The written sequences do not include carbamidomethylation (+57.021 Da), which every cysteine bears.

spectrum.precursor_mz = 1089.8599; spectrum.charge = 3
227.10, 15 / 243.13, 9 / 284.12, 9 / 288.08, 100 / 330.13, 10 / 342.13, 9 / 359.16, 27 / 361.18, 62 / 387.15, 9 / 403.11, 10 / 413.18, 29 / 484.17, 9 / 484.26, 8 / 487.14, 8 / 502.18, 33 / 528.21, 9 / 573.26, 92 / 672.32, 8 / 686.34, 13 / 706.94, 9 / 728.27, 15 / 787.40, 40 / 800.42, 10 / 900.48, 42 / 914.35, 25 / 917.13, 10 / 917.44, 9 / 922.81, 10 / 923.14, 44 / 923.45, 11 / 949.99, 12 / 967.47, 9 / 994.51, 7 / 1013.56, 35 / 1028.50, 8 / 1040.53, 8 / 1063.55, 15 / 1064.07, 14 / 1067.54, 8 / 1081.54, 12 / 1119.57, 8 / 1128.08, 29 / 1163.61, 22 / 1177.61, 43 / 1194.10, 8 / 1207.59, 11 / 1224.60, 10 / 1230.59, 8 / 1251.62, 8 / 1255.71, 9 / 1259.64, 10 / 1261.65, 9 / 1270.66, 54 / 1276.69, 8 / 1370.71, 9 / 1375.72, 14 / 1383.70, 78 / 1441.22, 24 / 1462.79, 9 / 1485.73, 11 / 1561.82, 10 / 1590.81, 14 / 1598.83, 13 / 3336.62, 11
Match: DGDVDPEWVENLNSVLDDNKLLTLPN[Deamidated]GER
Confidence: high, 99%
Modifications: deamidation on N26
Elemental formula: C140H219N37O53
Explained intensity: 71%
Source protein: Cytoplasmic dynein 1 heavy chain 1 (DYNC1H1, Q14204)
Residues: 2304-2332
Residues the ladder does not order: D1-D3, P6-E7, N11-L12, N13-V15, N19-K20, P25-N26, G27-R29
Assignments:
227.10, 15 int(PE) / 243.13, 9 unassigned / 284.12, 9 unassigned / 288.08, 100 b3 / 330.13, 10 int(DVD) / 342.13, 9 int(DPE) / 359.16, 27 a4 / 361.18, 62 y3 / 387.15, 9 b4 / 403.11, 10 unassigned / 413.18, 29 int(PEW) / 484.17, 9 b5-18 / 484.26, 8 unassigned / 487.14, 8 unassigned / 502.18, 33 b5 / 528.21, 9 int(DPEW) / 573.26, 92 y5 / 672.32, 8 unassigned / 686.34, 13 y6 / 706.94, 9 unassigned / 728.27, 15 b7 / 787.40, 40 y7 / 800.42, 10 unassigned / 900.48, 42 y8 / 914.35, 25 b8 / 917.13, 10 unassigned / 917.44, 9 unassigned / 922.81, 10 unassigned / 923.14, 44 unassigned / 923.45, 11 unassigned / 949.99, 12 y17^2+ / 967.47, 9 unassigned / 994.51, 7 unassigned / 1013.56, 35 y9 / 1028.50, 8 unassigned / 1040.53, 8 unassigned / 1063.55, 15 y19^2+ / 1064.07, 14 unassigned / 1067.54, 8 unassigned / 1081.54, 12 unassigned / 1119.57, 8 y20-17^2+ / 1128.08, 29 y20^2+ / 1163.61, 22 unassigned / 1177.61, 43 y21^2+ / 1194.10, 8 unassigned / 1207.59, 11 unassigned / 1224.60, 10 unassigned / 1230.59, 8 unassigned / 1251.62, 8 unassigned / 1255.71, 9 y11 / 1259.64, 10 unassigned / 1261.65, 9 y22-18^2+ / 1270.66, 54 y22^2+ / 1276.69, 8 unassigned / 1370.71, 9 y12 / 1375.72, 14 unassigned / 1383.70, 78 y24^2+ / 1441.22, 24 y25^2+ / 1462.79, 9 unassigned / 1485.73, 11 y13 / 1561.82, 10 unassigned / 1590.81, 14 unassigned / 1598.83, 13 y14 / 3336.62, 11 unassigned

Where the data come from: The analysed material came from Homo sapiens. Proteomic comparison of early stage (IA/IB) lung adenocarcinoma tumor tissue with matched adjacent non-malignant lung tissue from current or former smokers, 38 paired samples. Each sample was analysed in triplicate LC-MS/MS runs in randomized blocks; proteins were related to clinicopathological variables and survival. Conditions of this sample: material: lung tissue; clinical group: lung adenocarcinoma tumor; method: nanoLC-MS/MS, Q Exactive Plus, data-dependent, label-free. How were the ions fragmented? By HCD.